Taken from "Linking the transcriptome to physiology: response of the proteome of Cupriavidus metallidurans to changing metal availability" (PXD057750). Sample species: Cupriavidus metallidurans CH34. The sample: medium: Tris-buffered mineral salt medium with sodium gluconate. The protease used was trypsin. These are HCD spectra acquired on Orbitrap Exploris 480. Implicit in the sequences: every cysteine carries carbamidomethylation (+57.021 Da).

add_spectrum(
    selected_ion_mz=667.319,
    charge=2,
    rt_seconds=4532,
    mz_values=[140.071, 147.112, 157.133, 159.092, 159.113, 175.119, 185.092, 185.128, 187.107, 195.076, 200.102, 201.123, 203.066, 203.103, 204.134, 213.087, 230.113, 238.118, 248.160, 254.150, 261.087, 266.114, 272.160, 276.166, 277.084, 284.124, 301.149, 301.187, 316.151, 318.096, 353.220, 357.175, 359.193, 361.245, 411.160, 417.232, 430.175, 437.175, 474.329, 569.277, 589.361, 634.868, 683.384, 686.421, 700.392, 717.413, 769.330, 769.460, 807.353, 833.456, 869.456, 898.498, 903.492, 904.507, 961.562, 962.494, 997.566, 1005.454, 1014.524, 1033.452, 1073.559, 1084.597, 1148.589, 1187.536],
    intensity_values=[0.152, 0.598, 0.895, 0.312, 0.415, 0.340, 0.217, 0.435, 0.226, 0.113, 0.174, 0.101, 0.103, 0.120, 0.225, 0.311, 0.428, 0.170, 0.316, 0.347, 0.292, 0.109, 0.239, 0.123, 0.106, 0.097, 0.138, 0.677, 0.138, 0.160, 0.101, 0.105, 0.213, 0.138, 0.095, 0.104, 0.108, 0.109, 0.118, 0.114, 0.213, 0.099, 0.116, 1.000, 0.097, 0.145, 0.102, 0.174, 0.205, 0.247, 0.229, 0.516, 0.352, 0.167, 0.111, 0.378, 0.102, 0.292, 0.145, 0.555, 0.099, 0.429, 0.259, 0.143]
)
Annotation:
* 147.112 = y1
* 159.092 = immonium W
* 187.107 = y2-NH3
* 204.134 = y2
* 261.087 = b2
* 266.114 = internal EPG-H2O
* 284.124 = internal EPG
* 301.187 = y3
* 683.384 = y6
* 807.353 = b6
* 869.456 = y7
* 1005.454 = a8
* 1033.452 = b8
* 1073.559 = y9
* 1187.536 = b10
Sequence: YN[Ammonia-loss]GFWRPEPGK
Match probability: 70%
Neutral mass: 1332.623 Da